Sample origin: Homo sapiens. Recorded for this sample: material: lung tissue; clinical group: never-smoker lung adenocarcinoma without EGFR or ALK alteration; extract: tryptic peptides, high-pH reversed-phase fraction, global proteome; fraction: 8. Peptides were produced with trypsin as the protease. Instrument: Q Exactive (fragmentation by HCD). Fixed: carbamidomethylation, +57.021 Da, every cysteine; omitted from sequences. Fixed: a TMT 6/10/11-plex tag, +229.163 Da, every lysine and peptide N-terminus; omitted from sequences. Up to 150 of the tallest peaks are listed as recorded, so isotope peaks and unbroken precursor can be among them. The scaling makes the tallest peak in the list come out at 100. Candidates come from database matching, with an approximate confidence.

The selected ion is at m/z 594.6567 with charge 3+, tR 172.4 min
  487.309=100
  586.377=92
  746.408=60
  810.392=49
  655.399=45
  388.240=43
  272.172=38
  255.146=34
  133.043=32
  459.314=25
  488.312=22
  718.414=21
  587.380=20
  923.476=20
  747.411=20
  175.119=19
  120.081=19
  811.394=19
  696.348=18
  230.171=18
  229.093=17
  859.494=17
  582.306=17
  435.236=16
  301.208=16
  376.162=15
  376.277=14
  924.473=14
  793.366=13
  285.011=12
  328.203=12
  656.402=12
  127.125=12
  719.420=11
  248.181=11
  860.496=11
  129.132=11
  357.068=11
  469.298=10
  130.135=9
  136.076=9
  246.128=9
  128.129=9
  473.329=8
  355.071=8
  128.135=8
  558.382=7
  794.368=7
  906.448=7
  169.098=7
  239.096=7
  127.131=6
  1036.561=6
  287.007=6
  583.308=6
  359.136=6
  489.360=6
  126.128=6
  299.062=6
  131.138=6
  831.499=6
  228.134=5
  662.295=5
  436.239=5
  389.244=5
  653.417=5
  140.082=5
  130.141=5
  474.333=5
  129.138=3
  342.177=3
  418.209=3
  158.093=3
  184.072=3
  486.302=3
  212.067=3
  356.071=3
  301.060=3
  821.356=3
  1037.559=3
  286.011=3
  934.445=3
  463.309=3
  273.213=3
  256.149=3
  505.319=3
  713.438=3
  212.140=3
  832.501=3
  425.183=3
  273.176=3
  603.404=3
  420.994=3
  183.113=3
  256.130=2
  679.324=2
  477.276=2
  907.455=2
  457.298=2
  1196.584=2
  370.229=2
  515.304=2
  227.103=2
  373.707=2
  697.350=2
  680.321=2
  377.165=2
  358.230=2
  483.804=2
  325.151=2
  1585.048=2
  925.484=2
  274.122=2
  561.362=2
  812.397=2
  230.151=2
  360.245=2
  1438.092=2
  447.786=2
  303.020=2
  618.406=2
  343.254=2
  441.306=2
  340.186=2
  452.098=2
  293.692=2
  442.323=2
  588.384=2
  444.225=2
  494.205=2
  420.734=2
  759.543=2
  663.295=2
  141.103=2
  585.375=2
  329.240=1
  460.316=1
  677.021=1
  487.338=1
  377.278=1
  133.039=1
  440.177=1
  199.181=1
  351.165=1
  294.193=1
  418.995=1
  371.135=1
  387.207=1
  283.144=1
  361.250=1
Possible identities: {"ASVVCLLNNFYPR": "confident, 99%"}
Mods: only the fixed ones
Monoisotopic mass: 1780.9497 Da
Backbone bonds with an ion: 12 of 12
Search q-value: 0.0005
Order taken from the database: none
Fragment ions:
m/z 487.309: b3
m/z 586.377: b4
m/z 746.408: b5
m/z 810.392: y6
m/z 388.240: b2
m/z 272.172: y2
m/z 255.146: y2-NH3
m/z 133.043: immonium C(cam)
m/z 459.314: a3
m/z 488.312: b3 13C
m/z 718.414: a5
m/z 587.380: b4 13C
m/z 923.476: y7
m/z 747.411: b5 13C
m/z 175.119: y1
m/z 120.081: immonium F
m/z 811.394: y6 13C
m/z 696.348: y5
m/z 230.171: whole tag
m/z 229.093: internal NN
m/z 859.494: b6
m/z 582.306: y4
m/z 435.236: y3
m/z 301.208: b1
m/z 376.162: internal NNF
m/z 924.473: y7 13C
m/z 793.366: y6-NH3
m/z 127.125: tag reporter
m/z 719.420: a5 13C
m/z 860.496: b6 13C
m/z 129.132: tag reporter
m/z 469.298: b3-H2O
m/z 130.135: tag reporter
m/z 136.076: immonium Y
m/z 246.128: internal CL-CO
m/z 128.129: tag reporter
m/z 128.135: tag reporter
m/z 558.382: a4
m/z 794.368: y6-NH3 13C
m/z 906.448: y7-NH3
m/z 127.131: tag reporter
m/z 1036.561: y8
m/z 583.308: y4 13C
m/z 126.128: tag reporter
m/z 131.138: tag reporter
m/z 831.499: a6
m/z 228.134: internal LN
m/z 436.239: y3 13C
m/z 389.244: b2 13C
m/z 130.141: tag reporter
m/z 129.138: tag reporter
m/z 342.177: internal LNN
m/z 418.209: y3-NH3
m/z 158.093: y1-NH3
m/z 1037.559: y8 13C
m/z 273.213: a1
m/z 256.149: y2-NH3 13C
m/z 832.501: a6 13C
m/z 425.183: internal NFY
m/z 273.176: y2 13C
m/z 679.324: y5-NH3
m/z 907.455: y7-NH3 13C
m/z 1196.584: y9
m/z 370.229: b2-H2O
m/z 697.350: y5 13C
m/z 680.321: y5-NH3 13C
m/z 377.165: internal NNF 13C
m/z 925.484: y7 13C2
m/z 274.122: internal CL
m/z 812.397: y6 13C2
m/z 360.245: a2
m/z 588.384: b4 13C2
m/z 460.316: a3 13C
m/z 387.207: internal CLL
m/z 283.144: y4-NH3²⁺